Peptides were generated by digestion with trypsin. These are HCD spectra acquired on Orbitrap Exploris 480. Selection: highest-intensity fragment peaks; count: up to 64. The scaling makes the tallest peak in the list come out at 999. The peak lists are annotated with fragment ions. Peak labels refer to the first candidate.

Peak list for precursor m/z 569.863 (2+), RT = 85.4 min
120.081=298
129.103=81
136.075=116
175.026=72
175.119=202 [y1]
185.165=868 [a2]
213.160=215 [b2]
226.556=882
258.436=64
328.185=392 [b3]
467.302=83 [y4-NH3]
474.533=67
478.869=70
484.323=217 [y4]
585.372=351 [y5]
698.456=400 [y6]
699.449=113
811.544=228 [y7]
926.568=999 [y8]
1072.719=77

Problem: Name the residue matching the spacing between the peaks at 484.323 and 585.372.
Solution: That is a gap of 101.049, so it matches threonine (T) (residue mass 101.048).

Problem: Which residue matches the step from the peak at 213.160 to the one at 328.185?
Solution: The spacing comes out at 115.025. That corresponds to aspartate (D), residue mass 115.027.

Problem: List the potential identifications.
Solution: VIDLLTPLVR (0.99)

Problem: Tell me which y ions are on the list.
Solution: y1, y4, y5, y6, y7 and y8.